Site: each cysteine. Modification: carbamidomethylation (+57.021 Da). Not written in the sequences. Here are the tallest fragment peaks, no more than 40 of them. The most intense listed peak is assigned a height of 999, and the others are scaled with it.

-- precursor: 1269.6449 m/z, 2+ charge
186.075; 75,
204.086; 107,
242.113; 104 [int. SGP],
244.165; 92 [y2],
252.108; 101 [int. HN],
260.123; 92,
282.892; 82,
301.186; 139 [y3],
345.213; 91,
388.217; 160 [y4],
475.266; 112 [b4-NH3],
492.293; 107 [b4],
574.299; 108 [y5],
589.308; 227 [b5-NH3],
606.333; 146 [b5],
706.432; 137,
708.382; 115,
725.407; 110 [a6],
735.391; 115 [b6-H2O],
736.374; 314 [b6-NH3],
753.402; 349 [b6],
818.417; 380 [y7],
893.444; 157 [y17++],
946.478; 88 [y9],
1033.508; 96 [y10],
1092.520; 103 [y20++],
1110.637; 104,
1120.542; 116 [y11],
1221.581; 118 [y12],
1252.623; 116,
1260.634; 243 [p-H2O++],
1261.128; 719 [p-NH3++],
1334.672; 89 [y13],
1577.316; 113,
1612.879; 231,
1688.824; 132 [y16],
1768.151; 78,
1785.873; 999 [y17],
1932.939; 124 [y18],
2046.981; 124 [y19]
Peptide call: QLLHNFPPEQLTSSGAPFWSGPK
Estimated probability: 99%
Mods: none | Molecular formula: C118H172N30O33 | Theoretical neutral mass: 2537.2703 Da | Precursor mass error: +1.9 ppm | Explained intensity: 81% | Bond coverage: 15 of 22 | Protein: E1 ubiquitin-activating enzyme (uba1, A0A671UQN0) | Location: 757-779

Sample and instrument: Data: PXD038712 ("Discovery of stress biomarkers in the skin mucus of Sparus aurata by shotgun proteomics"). Species of origin: Sparus aurata. Recorded for this sample: material: skin mucus; treatment: hypoxia. The digest was prepared with trypsin. Mass spectrometer: Q Exactive.